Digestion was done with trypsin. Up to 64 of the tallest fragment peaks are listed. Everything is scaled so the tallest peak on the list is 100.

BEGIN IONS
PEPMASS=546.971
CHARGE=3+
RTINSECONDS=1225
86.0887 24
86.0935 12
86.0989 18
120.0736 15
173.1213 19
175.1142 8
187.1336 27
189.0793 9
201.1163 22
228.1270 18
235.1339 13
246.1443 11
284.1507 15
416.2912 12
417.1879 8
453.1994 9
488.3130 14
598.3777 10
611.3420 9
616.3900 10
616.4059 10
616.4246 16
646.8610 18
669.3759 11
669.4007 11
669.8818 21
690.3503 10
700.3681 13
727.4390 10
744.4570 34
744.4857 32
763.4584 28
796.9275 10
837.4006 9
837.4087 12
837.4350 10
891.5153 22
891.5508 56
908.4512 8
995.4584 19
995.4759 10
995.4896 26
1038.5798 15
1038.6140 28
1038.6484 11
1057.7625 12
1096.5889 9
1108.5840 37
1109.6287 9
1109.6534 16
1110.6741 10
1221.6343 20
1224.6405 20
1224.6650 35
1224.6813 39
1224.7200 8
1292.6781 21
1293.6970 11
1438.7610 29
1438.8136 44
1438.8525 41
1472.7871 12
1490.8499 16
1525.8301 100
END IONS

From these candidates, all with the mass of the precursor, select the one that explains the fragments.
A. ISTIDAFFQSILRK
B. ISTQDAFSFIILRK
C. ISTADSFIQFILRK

Best fit: A

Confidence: firm, 99%
Labelled peaks: 86.0989 immonium L/I; 416.2912 y3; 616.4059 y5; 669.3759 y11 2+; 727.4390 y6-NH3; 744.4857 y6; 891.5508 y7; 1038.6140 y8; 1109.6534 y9; 1224.6813 y10; 1438.8136 y12; 1525.8301 y13